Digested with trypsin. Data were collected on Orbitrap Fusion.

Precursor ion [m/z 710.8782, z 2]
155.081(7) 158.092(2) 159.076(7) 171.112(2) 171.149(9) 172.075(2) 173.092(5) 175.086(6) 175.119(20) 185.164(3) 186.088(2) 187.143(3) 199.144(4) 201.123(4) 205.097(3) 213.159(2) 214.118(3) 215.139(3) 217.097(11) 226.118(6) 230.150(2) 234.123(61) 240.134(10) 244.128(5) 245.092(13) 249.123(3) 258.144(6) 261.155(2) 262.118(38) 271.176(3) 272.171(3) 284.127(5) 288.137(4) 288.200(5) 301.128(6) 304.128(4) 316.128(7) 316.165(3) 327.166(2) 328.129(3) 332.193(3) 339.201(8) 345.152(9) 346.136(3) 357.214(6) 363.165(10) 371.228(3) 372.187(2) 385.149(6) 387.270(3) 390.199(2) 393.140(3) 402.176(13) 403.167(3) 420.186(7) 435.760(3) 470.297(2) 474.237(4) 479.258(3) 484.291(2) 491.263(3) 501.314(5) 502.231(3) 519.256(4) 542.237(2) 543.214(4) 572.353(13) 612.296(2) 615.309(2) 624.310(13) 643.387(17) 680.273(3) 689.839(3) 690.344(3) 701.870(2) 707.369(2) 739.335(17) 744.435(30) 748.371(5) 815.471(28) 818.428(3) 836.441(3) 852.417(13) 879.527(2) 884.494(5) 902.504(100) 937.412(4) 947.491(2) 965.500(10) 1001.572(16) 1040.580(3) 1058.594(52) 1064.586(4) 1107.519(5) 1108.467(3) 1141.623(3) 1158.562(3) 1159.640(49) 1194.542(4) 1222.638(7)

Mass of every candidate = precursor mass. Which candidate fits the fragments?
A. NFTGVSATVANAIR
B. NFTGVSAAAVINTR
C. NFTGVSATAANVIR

NFTGVSATAANVIR, labeled C. How many b and y ions does each candidate match? 13 for A, 12 for B and 16 for C.

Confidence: confident
Labelled peaks:
- y1, 175.119
- y2, 288.200
- y3, 387.270
- y4, 501.314
- y5, 572.353
- y6, 643.387
- y7, 744.435
- y8, 815.471
- y9, 902.504
- y10, 1001.572
- y11, 1058.594
- y12, 1159.640
- b2, 262.118
- b3, 363.165
- b4, 420.186
- b5, 519.256
- y1-NH3, 158.092
- y2-NH3, 271.176
- y4-NH3, 484.291
- y9-H2O, 884.494
- y11-H2O, 1040.580
- y12-H2O, 1141.623
- b2-NH3, 245.092
- b3-H2O, 345.152
- b3-NH3, 346.136
- b4-H2O, 402.176
- b5-NH3, 502.231
- a2, 234.123
- a5, 491.263
- precursor-H2O++, 701.870
- internal AT-H2O, 155.081
- internal TG, 159.076
- internal AT, 173.092
- internal VI-CO, 185.164
- internal AN, 186.088
- internal VI, 213.159
- internal NV, 214.118
- internal GVS-H2O, 226.118
- internal TGV-H2O, 240.134
- internal GVS, 244.128
- internal FT, 249.123
- internal TGV, 258.144